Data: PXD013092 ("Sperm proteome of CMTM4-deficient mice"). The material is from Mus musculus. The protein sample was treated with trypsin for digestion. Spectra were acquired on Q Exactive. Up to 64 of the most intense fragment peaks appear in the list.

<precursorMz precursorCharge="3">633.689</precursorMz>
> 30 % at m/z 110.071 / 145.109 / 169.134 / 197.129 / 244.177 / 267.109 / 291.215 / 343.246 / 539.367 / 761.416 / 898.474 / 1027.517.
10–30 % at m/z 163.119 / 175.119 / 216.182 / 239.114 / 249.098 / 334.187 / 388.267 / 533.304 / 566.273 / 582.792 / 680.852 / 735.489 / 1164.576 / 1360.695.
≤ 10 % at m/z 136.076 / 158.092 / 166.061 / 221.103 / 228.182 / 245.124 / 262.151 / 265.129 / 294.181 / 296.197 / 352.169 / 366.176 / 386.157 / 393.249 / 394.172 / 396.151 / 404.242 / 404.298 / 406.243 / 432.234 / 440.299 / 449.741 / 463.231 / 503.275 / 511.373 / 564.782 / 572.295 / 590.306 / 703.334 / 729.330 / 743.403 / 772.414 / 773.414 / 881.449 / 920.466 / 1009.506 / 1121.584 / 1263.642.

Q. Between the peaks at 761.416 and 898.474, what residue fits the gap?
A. The step is 137.058; histidine (H) has residue mass 137.059 and matches it.

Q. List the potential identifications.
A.
#1 (itraq4)-VVPVPVHEHEVGTLSR [0.99]

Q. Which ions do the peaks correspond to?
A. 110.071 [imm. H], 145.109 [tag ion], 158.092 [y1-NH3], 169.134 [int VP-CO], 175.119 [y1], 197.129 [int VP], 216.182 [a1], 239.114 [int HE-CO], 244.177 [b1], 245.124 [y2-NH3], 249.098 [int HE-H2O], 262.151 [y2], 267.109 [int HE], 294.181 [int PVP], 296.197 [int VPV], 334.187 [int PVH], 343.246 [b2], 366.176 [int VHE], 393.249 [int VPVP], 396.151 [int EHE], 440.299 [b3], 449.741 [y8++], 463.231 [int PVHE], 511.373 [a4], 533.304 [y5], 539.367 [b4], 582.792 [y10++], 680.852 [y12++], 729.330 [int PVHEHE], 735.489 [b6], 743.403 [y7-H2O], 761.416 [y7], 881.449 [y8-NH3], 898.474 [y8], 1009.506 [y9-H2O], 1027.517 [y9], 1164.576 [y10], 1263.642 [y11], 1360.695 [y12]

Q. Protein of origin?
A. Protein SPMIP7 (Spmip7, Q5NC83), residues 194 to 209.

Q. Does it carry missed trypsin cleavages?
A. None.

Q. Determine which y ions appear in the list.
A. y1, y2, y5, y7, y8, y9, y10, y11 and y12.

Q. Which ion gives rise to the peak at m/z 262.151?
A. mz=262.151; ion=y2; description=the last 2 residues (SR), charge 1+